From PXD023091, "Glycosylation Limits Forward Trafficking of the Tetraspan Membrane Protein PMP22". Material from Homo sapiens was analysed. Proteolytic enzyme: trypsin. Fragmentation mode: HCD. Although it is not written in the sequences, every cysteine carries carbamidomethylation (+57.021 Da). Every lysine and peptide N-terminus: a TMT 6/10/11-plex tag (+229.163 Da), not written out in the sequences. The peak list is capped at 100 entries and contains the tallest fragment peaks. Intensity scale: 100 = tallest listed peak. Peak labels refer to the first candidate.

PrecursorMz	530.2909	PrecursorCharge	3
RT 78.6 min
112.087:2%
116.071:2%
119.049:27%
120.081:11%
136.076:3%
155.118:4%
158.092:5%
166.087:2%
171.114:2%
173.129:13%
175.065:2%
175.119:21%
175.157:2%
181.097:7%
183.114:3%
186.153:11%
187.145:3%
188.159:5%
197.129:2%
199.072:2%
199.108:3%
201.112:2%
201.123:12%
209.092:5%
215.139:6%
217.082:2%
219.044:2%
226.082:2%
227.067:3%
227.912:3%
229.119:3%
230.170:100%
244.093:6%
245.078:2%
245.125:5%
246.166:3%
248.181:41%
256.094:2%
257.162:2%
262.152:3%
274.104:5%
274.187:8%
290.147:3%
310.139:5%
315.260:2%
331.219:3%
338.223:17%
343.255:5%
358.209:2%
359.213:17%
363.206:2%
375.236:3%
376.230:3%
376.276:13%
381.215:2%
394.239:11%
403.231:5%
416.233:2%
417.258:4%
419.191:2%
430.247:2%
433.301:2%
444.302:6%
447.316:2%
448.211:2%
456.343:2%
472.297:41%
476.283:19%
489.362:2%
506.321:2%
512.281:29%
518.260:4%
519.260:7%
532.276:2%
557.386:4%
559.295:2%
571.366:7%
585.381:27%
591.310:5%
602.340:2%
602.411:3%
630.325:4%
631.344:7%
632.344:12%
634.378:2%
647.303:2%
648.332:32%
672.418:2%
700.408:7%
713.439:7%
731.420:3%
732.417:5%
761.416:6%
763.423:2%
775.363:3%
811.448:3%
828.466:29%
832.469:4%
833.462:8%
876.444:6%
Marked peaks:
175.12  y1 +R
262.15  y2 +S
375.24  y3 +L
476.28  y4 +T
591.31  y5 +D
648.33  y6 +G
761.42  y7 +I
381.22  y7^2
876.44  y8 +D
559.30  y10^2 +LQ
359.21  b1 +E
472.30  b2 +L
585.38  b3 +L
713.44  b4 +Q
828.47  b5 +D
158.09  y1-17
245.13  y2-17
358.21  y3-17
630.33  y6-18
331.22  a1
444.30  a2
557.39  a3
256.09  internal-GDT-18
274.10  internal-GDT
112.09  immonium R-17
230.17  intact tag
Best hit: ELLQDIGDTLSR [90%]
Mods: only the fixed ones
Molecular formula: C65[13C]4H118N17[15N]O24
Theoretical neutral mass: 1587.8671 Da
Precursor mass error: -10.2 ppm
Bonds covered: 11 of 11
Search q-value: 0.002
From protein: Zinc finger protein RFP (TRIM27, P14373)
Position in protein: 246-257
Order taken from the database: none